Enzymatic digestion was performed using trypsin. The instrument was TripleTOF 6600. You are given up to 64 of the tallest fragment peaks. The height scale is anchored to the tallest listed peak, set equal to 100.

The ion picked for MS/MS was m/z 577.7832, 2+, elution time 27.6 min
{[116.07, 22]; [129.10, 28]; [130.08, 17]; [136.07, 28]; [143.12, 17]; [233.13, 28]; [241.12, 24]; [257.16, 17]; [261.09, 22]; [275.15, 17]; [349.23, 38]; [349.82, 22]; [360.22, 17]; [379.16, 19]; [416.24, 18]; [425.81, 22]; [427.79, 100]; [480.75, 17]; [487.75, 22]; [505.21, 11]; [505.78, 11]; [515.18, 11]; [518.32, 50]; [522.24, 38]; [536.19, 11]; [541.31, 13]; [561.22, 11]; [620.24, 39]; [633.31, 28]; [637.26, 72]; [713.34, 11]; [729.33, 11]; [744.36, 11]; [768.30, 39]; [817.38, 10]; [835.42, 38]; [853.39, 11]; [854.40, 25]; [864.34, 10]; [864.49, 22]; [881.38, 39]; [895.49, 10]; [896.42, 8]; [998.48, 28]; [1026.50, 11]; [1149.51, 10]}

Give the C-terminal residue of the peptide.
R, arginine.

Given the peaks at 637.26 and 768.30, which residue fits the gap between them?
The residue mass of methionine (M) is 131.04, which matches the gap of 131.04.

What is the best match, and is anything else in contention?
RYSDDMIVR - 99%

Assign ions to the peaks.
136.07  imm(Y)
257.16  y2-17
505.21  b4-17
518.32  y4
522.24  b4
620.24  b5-17
637.26  b5
768.30  b6
817.38  y7-18
853.39  a7
864.34  b7-17
881.38  b7
998.48  y8

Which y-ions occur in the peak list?
y4 and y8.

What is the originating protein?
Large ribosomal subunit protein uL2 (rplB, Q8NT05), residues 262 to 270.

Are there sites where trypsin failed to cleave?
Total missed: 1 (after R1).